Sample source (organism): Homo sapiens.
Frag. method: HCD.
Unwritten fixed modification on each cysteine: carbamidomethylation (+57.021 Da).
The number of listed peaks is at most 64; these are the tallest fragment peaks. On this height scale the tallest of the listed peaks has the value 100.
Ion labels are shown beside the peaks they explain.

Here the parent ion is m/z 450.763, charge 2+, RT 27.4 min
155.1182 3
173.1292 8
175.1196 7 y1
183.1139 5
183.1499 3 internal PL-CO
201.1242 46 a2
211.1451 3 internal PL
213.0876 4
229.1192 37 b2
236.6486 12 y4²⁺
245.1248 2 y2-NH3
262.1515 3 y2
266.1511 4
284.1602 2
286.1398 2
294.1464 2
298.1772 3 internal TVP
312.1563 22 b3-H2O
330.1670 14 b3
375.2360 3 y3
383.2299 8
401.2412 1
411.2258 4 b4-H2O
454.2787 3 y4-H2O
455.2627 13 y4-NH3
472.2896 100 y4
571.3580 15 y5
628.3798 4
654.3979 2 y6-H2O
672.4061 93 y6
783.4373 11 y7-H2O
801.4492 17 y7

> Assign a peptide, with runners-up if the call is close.
VQ(+0.98)TVPLSR
How sure: firm

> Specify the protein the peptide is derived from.
Chorionic somatomammotropin hormone-like 1 (CSHL1, Q14406), residues 27 to 34 (shared; other genes: 2).

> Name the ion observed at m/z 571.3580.
m/z 571.3580 is due to y5, that is, the last 5 residues (VPLSR), charge 1+.